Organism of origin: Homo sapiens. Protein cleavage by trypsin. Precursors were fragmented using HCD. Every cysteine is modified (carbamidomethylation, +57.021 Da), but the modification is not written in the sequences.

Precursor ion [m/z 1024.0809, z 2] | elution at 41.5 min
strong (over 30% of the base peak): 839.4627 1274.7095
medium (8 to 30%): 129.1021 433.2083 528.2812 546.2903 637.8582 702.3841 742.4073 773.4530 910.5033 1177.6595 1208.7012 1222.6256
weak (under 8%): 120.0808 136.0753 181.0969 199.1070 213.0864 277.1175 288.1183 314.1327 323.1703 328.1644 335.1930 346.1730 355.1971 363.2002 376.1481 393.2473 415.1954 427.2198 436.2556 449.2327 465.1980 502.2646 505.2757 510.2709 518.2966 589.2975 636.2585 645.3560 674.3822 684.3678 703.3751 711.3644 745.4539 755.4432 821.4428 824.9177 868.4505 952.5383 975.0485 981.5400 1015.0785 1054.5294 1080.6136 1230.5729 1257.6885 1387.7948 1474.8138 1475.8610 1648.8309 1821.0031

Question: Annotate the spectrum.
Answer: 335.1930: y3, 449.2327: y4, 645.3560: y6, 742.4073: y7, 839.4627: y8, 952.5383: y9, 1080.6136: y10, 1177.6595: y11, 1274.7095: y12, 637.8582: y12++, 1387.7948: y13, 1474.8138: y14, 910.5033: y17++, 773.4530: b7, 1208.7012: b11, 129.1021: y1-H2O, 821.4428: y8-H2O, 1257.6885: y12-NH3, 755.4432: b7-H2O, 1015.0785: p-H2O++, 181.0969: int PT-H2O, 199.1070: int PT, 323.1703: int PPQ, 328.1644: int PTF-H2O, 346.1730: int PTF, 433.2083: int PTFS, 436.2556: int LPPQ, 505.2757: int PPPVN, 546.2903: int PTFSL, 120.0808: Imm-F

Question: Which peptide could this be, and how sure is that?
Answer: VKPTFSLPPQLPPPVNTSK
Confidence in the match: 0.99

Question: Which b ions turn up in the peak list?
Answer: b7 and b11.